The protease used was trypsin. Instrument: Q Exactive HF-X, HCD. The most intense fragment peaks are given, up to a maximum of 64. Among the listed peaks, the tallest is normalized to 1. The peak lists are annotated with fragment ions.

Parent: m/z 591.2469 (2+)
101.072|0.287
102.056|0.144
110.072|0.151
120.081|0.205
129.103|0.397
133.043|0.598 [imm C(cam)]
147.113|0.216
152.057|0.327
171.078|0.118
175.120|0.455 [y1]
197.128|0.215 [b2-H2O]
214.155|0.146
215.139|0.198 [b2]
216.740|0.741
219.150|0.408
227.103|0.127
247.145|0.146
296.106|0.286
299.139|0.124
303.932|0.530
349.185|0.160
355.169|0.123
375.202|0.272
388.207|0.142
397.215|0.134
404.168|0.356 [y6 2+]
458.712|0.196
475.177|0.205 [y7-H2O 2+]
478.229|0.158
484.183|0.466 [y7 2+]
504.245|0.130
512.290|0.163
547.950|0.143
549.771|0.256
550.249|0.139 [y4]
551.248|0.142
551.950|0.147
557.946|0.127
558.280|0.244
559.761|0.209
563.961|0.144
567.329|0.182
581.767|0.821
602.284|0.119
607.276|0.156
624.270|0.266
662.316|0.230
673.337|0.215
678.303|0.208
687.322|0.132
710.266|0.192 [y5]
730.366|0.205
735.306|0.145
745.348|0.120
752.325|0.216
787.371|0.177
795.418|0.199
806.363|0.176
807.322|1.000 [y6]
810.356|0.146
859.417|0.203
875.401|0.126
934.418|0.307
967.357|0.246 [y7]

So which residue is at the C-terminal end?
Arginine, i.e. R.

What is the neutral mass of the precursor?
First m/z − 1.00728, then × 2: 1180.479 Da.

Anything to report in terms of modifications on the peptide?
Yes, as follows: carbamidomethylation on C3, carbamidomethylation on C5 and carbamidomethylation on C6.

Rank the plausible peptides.
LTC(cam)PC(cam)C(cam)NTR
Assignment confidence: confident

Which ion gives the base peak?
The peak at m/z 807.322 is the ion y6, which here means the last 6 residues (PCCNTR), charge 1+.